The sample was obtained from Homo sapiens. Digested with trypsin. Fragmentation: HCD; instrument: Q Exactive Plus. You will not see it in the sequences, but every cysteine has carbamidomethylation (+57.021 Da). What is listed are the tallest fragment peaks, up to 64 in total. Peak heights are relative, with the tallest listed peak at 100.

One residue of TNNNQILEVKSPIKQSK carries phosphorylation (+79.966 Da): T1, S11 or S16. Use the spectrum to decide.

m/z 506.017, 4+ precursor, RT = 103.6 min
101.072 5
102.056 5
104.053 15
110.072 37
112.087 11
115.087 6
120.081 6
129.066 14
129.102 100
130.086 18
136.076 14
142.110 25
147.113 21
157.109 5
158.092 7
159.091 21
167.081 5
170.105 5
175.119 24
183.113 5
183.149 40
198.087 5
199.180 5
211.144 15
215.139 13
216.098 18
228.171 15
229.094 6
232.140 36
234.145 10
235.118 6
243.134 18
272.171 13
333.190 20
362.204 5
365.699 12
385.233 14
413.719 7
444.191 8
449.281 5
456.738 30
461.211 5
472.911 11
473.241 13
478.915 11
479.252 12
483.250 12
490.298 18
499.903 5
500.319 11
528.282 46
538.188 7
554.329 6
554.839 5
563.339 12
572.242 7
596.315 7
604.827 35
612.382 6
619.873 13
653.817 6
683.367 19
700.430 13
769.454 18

Ion(s) y2 at 234.145, y4 at 490.298 and y6 at 700.430: match for S11, no match for S16. Ion evidence (b2 at 216.098 and b5 at 572.242) fits S11, not T1. Result: site S11, TNNNQILEVKS(+79.97)PIKQSK.

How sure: near certain
Interpreted peaks:
* 129.102 = y1-H2O
* 147.113 = y1
* 769.454 = y7-H3PO4
* 130.086 = y1-NH3
* 216.098 = b2
* 490.298 = y4
* 385.233 = y7-H3PO4++
* 619.873 = y11-H3PO4++
* 700.430 = y6
* 563.339 = y10-H3PO4++
* 234.145 = y2
* 572.242 = b5
* 198.087 = b2-H2O
* 102.056 = imm. E
* 362.204 = y3
* 449.281 = y8-H3PO4++
* 101.072 = imm. Q